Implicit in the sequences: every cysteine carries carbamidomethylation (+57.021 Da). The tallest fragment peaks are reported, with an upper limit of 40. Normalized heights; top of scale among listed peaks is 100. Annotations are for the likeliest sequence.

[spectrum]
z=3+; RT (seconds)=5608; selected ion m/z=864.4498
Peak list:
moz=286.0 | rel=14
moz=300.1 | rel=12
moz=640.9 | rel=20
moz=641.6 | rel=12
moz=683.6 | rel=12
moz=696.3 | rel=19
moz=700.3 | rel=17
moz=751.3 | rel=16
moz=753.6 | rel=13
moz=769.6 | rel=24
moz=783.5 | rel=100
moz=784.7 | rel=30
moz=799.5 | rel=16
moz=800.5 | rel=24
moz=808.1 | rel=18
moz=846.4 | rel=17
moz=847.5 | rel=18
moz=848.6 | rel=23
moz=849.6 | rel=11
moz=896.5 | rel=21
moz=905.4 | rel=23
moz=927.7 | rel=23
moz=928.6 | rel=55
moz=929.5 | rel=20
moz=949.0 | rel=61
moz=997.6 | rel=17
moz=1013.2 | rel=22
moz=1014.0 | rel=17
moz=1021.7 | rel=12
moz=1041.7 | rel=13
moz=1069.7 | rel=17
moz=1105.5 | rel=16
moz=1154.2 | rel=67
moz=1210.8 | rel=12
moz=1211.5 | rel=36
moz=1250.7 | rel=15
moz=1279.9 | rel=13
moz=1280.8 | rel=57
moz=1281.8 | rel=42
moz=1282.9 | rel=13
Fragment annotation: 783.5 y7, 997.6 y9 +TL, 1013.2 y18++, 1069.7 y19++ +L, 1105.5 y20++ +A, 769.6 y21+++ +P, 1211.5 y22++ +D, 808.1 y22+++, 286.0 b3 +VAD, 696.3 b7, 753.6 b14-H2O++, 848.6 y15++ or b16++, 896.5 b9 or y8, 905.4 y16++ or b17++, 784.7 y7 iso1
Top candidate: VADPALESLFDVHEATLPNGLQVR (prob. 90%)
Modified residues: none
Molecular formula: C115H183N31O37
Monoisotopic mass: 2590.3391 Da
Error: -4.5 ppm
Explained intensity: 40%
Backbone bonds with an ion: 8 of 23
Protein match: Peptidase, M16 (Pitrilysin) family (MXAN_3712, Q1D625)
Location: 13-36
Measured neutral mass: 2590.328 Da
Residues whose order the peaks leave open: V1-A2, S8-A15, T16-L17, P18-R24

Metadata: Sample origin: Myxococcus xanthus DK 1622. Recorded for this sample: strain: DK1622; material: colony cells from interaction zone; medium: CTT agar (1.5%); pairing: wild type with wild type (non-boundary); genotype: wild type. Enzyme used for proteolysis: trypsin. Mass spectrometer LTQ Orbitrap Velos, fragmentation CID. Expect fragment mass errors of up to 0.5 m/z.